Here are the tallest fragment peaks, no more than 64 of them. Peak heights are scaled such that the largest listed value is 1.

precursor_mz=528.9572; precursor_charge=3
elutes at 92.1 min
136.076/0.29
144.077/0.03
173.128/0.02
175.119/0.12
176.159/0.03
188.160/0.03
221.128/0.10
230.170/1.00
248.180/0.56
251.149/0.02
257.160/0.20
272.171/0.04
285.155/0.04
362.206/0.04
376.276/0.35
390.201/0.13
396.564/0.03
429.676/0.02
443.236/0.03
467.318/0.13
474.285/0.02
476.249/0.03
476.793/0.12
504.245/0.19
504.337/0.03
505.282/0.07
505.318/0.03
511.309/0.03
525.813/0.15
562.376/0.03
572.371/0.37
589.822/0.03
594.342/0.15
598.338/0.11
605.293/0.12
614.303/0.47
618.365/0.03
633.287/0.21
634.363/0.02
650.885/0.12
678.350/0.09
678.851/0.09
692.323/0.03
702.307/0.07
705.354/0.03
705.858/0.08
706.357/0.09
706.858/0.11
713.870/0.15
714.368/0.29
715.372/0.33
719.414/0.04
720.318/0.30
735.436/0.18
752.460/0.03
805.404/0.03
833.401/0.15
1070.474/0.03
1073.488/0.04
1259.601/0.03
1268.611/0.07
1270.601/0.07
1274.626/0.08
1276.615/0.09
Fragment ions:
  376.276 y(1)
  752.460 y(4)
  476.793 y(6)++
  598.338 y(8)++
  390.201 b(1)
  504.245 b(2)
  633.287 b(3)
  720.318 b(4)
  833.401 b(5)
  605.293 b(8)++
  572.371 y(3)-NH3
  735.436 y(4)-NH3
  589.822 y(8)-NH3++
  702.307 b(4)-H2O
  362.206 a(1)
  476.249 a(2)
  692.323 a(4)
  805.404 a(5)
  136.076 Imm-Y
  230.170 cleaved tag
Call: [+229.1629]-C[+57.0215]NESLYGRK[+229.1629]
How sure: firm, 99%
Modifications: a TMT 6/10/11-plex tag on the N-terminus, carbamidomethylation on C1 and a TMT 6/10/11-plex tag on K9
Formula: C62[13C]8H115N17[15N]2O20S
Theoretical neutral mass: 1583.8496 Da
Precursor mass error: +0.1 ppm
Explained intensity: 47%
Bonds covered: 6 of 8
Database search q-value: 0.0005
Species: Homo sapiens
Neutral mass: 1583.850 Da

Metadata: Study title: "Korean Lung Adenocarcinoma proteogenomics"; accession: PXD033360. Derived from Homo sapiens. Protease for the digest: trypsin. Instrument: Q Exactive; fragmentation: HCD.